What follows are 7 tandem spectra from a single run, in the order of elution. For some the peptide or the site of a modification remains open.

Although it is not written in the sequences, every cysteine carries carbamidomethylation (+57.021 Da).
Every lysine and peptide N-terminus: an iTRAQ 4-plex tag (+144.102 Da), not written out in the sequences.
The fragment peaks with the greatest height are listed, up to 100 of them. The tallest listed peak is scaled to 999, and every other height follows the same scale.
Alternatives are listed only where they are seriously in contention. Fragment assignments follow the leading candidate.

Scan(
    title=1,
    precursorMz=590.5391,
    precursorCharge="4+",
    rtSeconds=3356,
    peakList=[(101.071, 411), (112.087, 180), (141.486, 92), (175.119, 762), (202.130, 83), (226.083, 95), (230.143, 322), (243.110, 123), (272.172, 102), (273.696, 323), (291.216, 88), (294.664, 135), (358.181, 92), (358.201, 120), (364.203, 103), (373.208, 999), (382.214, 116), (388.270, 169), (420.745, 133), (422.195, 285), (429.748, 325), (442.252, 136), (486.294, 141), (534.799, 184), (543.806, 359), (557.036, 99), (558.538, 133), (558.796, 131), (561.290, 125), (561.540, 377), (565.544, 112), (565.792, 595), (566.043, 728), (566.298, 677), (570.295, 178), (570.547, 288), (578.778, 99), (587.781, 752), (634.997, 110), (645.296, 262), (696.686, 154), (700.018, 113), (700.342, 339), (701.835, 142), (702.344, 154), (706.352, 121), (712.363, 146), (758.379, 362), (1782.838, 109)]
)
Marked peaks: y1+ = 175.12, y3++ = 230.14, y4++ = 294.66, y9++ = 587.78, y10++ = 645.30, y11++ = 701.84, y12++ = 758.38, y14+++ = 635.00, b1+ = 202.13, b5++ = 422.20, y3-NH3+ = 442.25, y5-NH3+ = 700.34, y9-H2O++ = 578.78, b3-H3PO4+ = 358.18, b5-H3PO4++ = 373.21, b6-H3PO4++ = 429.75, b7-H3PO4++ = 486.29, b8-H3PO4++ = 543.81, p-H3PO4++++ = 565.79, internal NQ = 243.11, Q immonium = 101.07, R-NH3 immonium = 112.09, p-H3PO4++++ iso1 = 566.04, p-H3PO4++++ iso2 = 566.30, y11++ iso1 = 702.34
What it could be:
- GS(+79.97)SKDLLDNQSQEEQRR selected as M+1 | 0.55
- GSS(+79.97)KDLLDNQSQEEQRR selected as M+1 | 0.45
These differ only in where the modification sits.
Protein: Eukaryotic translation initiation factor 4 gamma 3 (Eif4g3, Q80XI3); Residues: 1149-1165; Species: Mus musculus

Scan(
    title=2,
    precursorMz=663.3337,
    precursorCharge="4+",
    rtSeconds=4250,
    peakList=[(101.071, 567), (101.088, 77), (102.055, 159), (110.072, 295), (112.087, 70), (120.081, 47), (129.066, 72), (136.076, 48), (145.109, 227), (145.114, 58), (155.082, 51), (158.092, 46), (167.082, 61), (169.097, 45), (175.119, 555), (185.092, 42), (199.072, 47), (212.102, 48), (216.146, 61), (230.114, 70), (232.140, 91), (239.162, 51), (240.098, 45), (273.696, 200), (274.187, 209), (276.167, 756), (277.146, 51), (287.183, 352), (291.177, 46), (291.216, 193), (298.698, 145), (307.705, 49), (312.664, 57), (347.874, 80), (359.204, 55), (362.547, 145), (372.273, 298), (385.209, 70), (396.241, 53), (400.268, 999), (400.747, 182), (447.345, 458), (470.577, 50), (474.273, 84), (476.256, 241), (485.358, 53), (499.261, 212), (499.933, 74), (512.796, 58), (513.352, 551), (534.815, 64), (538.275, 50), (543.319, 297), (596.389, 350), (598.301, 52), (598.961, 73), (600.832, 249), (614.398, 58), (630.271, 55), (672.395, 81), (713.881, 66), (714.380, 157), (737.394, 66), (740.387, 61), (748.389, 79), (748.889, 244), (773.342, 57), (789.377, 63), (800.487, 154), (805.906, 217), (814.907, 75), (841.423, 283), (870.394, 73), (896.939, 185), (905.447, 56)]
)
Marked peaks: y1+ = 175.12, y5+ = 800.49, y5++ = 400.75, y7++ = 543.32, y7+++ = 362.55, y8++ = 600.83, y10++ = 713.88, y10+++ = 476.26, b1+ = 216.15, b2+ = 287.18, b3+ = 400.27, b4+ = 513.35, b5+ = 614.40, y1-NH3+ = 158.09, y11-H3PO4++ = 748.39, y12-H3PO4++ = 805.91, y13-H3PO4++ = 841.42, y14-H3PO4++ = 905.45, b5-H2O+ = 596.39, a3+ = 372.27, a4+ = 485.36, internal TQ-H2O = 212.10, internal TQ = 230.11, Q immonium = 101.07, E immonium = 102.06, R-NH3 immonium = 112.09, tag ion = 145.11, y10++ iso1 = 714.38, y11-H3PO4++ iso1 = 748.89
What it could be:
- AALLTQQADS(+79.97)PEDREPQQKR selected as M+1 | 0.80
- AALLTQ(+0.98)QADS(+79.97)PEDREPQQKR | 0.10
- AALLTQQ(+0.98)ADS(+79.97)PEDREPQQKR | 0.05
The extra dalton could be deamidation or an isotope peak.
Protein: Zinc phosphodiesterase ELAC protein 2 (Elac2, Q80Y81); Residues: 788-807; Species: Mus musculus

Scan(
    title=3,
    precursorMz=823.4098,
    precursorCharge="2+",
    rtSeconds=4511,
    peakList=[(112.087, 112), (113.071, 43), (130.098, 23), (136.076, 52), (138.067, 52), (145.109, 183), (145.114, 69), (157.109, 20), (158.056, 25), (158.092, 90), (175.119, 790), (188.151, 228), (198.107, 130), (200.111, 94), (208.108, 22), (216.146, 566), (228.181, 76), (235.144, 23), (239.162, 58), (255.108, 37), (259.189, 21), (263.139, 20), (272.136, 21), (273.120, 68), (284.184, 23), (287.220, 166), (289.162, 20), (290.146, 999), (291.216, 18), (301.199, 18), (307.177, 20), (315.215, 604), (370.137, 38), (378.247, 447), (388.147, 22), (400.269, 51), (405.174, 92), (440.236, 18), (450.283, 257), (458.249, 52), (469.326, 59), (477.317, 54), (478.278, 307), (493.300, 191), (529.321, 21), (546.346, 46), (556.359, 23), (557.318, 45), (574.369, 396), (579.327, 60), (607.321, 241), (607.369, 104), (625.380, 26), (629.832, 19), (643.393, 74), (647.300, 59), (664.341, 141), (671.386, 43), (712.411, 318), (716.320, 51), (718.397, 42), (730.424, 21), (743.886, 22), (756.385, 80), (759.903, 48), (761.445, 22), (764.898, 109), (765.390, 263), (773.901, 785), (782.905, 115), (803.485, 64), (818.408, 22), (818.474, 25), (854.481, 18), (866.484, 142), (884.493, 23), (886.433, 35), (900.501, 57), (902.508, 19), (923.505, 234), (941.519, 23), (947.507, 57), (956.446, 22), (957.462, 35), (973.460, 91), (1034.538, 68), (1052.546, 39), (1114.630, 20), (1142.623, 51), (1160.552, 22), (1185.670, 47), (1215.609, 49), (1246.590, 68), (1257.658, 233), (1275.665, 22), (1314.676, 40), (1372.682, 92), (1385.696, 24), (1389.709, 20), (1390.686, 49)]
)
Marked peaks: y2+ = 378.25, y3+ = 477.32, y4+ = 574.37, b1+ = 216.15, b2+ = 315.22, b3+ = 478.28, y4-H2O+ = 556.36, y5-H3PO4+ = 643.39, y6-H3PO4+ = 730.42, y8-H3PO4+ = 884.49, y9-H3PO4+ = 941.52, a1+ = 188.15, a2+ = 287.22, a3+ = 450.28, internal PVK = 469.33, Y immonium = 136.08, tag ion = 145.11
What it could be:
- AVYQGPGSS(+79.97)PVKS selected as M+1 | 0.45

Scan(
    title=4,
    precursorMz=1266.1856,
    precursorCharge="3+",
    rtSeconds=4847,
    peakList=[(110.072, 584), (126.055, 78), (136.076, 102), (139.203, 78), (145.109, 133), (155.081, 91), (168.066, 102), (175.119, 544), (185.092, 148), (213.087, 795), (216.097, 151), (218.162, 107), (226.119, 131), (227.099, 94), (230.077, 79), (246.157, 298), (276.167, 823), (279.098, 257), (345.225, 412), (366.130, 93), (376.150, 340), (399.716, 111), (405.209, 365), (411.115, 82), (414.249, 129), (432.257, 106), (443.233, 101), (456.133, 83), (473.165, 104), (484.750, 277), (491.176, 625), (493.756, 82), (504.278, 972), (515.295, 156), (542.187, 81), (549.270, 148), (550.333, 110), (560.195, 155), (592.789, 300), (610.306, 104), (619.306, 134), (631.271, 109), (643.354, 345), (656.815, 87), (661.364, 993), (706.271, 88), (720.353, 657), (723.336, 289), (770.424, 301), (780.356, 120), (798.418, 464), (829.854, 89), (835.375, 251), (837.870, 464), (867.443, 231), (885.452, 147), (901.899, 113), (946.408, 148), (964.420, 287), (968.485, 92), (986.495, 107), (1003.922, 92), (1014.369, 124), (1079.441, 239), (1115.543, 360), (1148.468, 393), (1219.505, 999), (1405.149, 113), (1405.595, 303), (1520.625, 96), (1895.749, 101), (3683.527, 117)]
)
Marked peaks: y1+ = 175.12, y2+ = 276.17, y3+ = 405.21, y4+ = 504.28, y5+ = 619.31, y6+ = 720.35, y7+ = 835.38, y8+ = 964.42, y9+ = 1079.44, b1+ = 246.16, b2+ = 345.23, b3+ = 432.26, b5+ = 661.36, b6+ = 798.42, b6++ = 399.72, b7+ = 885.45, b7++ = 443.23, b8+ = 986.50, b8++ = 493.76, b9+ = 1115.54, b12++ = 723.34, b13++ = 780.36, b14++ = 837.87, b15++ = 901.90, y8-H2O+ = 946.41, y10-H3PO4+ = 1148.47, y11-H3PO4+ = 1219.51, y13-H3PO4+ = 1405.60, y14-H3PO4+ = 1520.63, b3-H2O+ = 414.25, b4-H2O+ = 515.30, b5-H2O+ = 643.35, b7-H2O+ = 867.44, b8-H2O+ = 968.49, b8-H2O++ = 484.75, b9-H2O++ = 549.27, b10-H2O++ = 592.79, b11-H2O++ = 656.82, a1+ = 218.16, a6+ = 770.42, internal PD-CO = 185.09, internal PD = 213.09, internal SQ = 216.10, internal QP = 226.12, internal DN = 230.08, internal DY = 279.10, internal YDS = 366.13, internal PDY = 376.15, internal QDND = 473.17, internal PDYD = 491.18, H immonium = 110.07, Y immonium = 136.08, tag ion = 145.11
What it could be:
- TVSTQHSTESQDNDQPDYDSVAS(+79.97)DEDTDVETR selected as M+1 | 0.98
Explained intensity: 89%; Protein: ARF GTPase-activating protein GIT2 (Git2, Q9JLQ2); Residues: 374-405; Species: Mus musculus

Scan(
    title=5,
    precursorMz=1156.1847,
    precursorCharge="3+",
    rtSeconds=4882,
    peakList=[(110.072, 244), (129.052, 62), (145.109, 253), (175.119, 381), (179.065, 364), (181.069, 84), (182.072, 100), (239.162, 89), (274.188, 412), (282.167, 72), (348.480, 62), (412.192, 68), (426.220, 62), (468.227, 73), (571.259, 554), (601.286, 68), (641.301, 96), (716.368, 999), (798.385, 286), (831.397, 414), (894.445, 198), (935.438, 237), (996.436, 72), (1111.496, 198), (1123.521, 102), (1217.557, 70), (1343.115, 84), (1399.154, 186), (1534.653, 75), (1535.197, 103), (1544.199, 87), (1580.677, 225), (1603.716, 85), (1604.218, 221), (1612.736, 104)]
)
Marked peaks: y1+ = 175.12, y2+ = 274.19, y6+ = 716.37, y7+ = 831.40, y14+ = 1580.68, b1+ = 282.17, b4+ = 571.26, b6+ = 798.39, b7+ = 935.44, b7++ = 468.23, y18-H3PO4++ = 996.44, y25-H3PO4++ = 1399.15, b15-H3PO4++ = 894.45, H immonium = 110.07, tag ion = 145.11
What it could be:
- HSSDINHLVTQGRES(+79.97)PEGSYTDDANQEVR selected as M+1 | 0.85
Explained intensity: 68%; Protein: Formin-binding protein 1-like (Fnbp1l, Q8K012); Residues: 487-515; Species: Mus musculus

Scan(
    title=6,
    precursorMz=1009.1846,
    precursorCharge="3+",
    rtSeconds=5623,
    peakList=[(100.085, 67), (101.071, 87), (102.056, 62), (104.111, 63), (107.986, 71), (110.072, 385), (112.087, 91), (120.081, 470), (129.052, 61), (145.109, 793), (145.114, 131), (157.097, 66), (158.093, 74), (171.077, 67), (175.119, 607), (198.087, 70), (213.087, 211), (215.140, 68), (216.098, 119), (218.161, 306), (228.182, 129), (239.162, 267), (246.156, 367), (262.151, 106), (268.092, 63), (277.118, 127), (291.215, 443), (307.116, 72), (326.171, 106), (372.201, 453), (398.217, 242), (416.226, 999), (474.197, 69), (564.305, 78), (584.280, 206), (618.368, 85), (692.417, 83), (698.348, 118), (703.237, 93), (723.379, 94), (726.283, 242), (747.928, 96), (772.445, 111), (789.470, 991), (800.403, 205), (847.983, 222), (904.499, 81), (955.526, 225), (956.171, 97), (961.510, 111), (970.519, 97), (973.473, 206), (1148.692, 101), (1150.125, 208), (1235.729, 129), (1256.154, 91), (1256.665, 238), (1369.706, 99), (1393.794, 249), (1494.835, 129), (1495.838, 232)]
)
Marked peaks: y1+ = 291.22, y5+ = 692.42, y6+ = 789.47, y8+ = 1148.69, y9+ = 1235.73, y9++ = 618.37, y11+ = 1393.79, y12+ = 1494.84, y12++ = 747.93, y14++ = 847.98, y16++ = 955.53, y19++ = 1150.13, y21++ = 1256.15, b1+ = 246.16, b5+ = 726.28, y6-NH3+ = 772.45, b3-H3PO4+ = 416.23, a1+ = 218.16, internal SQ-H2O = 198.09, internal PD = 213.09, internal LT = 215.14, internal SQ = 216.10, internal FE = 277.12, internal PDL = 326.17, Q immonium = 101.07, E immonium = 102.06, R-NH3 immonium = 112.09, F immonium = 120.08, tag ion = 145.11, y21++ iso1 = 1256.67, y12+ iso1 = 1495.84
What it could be:
- TTS(+79.97)PDLFESQSLTSASSKPSSARK selected as M+1 | 0.90
Explained intensity: 63%; Protein: Epsin-2 (Epn2, Q8CHU3); Residues: 441-464; Species: Mus musculus

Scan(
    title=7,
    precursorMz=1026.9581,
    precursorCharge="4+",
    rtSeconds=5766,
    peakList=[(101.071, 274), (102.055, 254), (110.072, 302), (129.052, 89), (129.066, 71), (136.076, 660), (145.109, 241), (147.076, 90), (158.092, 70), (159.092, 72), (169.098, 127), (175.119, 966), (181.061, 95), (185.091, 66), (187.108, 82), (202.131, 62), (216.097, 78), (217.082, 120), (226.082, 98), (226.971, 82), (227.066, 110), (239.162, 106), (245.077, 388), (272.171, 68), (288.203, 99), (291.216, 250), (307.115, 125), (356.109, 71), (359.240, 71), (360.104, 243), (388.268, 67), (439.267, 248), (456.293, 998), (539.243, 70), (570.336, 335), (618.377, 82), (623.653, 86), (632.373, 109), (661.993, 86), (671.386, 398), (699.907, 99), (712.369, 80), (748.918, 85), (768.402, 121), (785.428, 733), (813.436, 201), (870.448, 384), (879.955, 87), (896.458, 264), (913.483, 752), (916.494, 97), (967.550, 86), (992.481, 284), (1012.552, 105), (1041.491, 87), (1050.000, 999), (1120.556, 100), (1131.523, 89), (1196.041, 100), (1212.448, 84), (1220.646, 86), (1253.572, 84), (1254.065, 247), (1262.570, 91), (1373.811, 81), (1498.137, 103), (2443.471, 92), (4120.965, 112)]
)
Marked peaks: y1+ = 175.12, y2+ = 288.20, y3+ = 359.24, y4+ = 456.29, y5+ = 570.34, y6+ = 671.39, y7+ = 785.43, y8+ = 913.48, y9+ = 1012.55, b10++ = 632.37, y1-NH3+ = 158.09, y4-NH3+ = 439.27, y7-NH3+ = 768.40, y8-NH3+ = 896.46, b14-H3PO4++ = 870.45, b16-H3PO4++ = 992.48, b17-H3PO4++ = 1050.00, b18-H3PO4++ = 1131.52, b20-H3PO4++ = 1253.57, internal AP = 169.10, internal NT = 216.10, internal ED-CO = 217.08, internal ED-H2O = 227.07, internal ED = 245.08, internal DED = 360.10, Q immonium = 101.07, E immonium = 102.06, Y immonium = 136.08, tag ion = 145.11, b20-H3PO4++ iso1 = 1254.07
What it could be:
- SRVPVRAPQQYS(+79.97)EDEDDYEDEDEDVQNTNPAIR selected as M+1 | 0.95
Explained intensity: 72%; Protein: Ubiquitin carboxyl-terminal hydrolase BAP1 (Bap1, Q99PU7); Residues: 384-416; Species: Mus musculus

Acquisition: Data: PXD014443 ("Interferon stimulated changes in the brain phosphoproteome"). The sample under study is from Mus musculus. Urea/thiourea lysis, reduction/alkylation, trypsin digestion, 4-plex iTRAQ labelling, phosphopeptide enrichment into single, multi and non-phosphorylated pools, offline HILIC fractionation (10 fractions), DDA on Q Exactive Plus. Experimental condition: material: primary astrocytes; extract: singly phosphorylated peptides; fraction: 2. enzyme=trypsin.